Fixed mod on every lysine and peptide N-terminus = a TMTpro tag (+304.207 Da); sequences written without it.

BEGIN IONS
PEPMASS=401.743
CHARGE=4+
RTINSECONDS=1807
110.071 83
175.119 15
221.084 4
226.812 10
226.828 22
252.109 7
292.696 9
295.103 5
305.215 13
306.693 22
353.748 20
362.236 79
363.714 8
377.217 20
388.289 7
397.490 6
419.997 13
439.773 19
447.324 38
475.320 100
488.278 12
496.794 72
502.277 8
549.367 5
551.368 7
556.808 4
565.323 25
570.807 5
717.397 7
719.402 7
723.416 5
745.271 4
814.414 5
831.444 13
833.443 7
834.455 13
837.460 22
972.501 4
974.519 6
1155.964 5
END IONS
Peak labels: 175.119 y1 +R, 353.748 y3^2+ +KV, 439.773 y5^2+ +GD, 496.794 y6^2+ +N, 565.323 y7^2+ +H, 377.217 y7^3+, 362.236 b1 +G, 475.320 b2 +I, 306.693 b3^2+ +H, 363.714 b4^2+ +N, 488.278 y6-NH3^2+, 556.808 y7-NH3^2+, 447.324 a2, 397.490 parent-NH3^4+, 252.109 internal HN, 719.402 internal NGDK, 110.071 imm. H, 305.215 tag ion
Top candidate: GIHNGDKVR, 99%
Calculated monoisotopic mass: 1602.9451 Da | Backbone bonds with an ion: 6 of 8 | Observed mass: 1602.943 Da | Order taken from the database: G5-D6, K7-V8

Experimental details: Protease used: trypsin. The instrument was Orbitrap Fusion Lumos.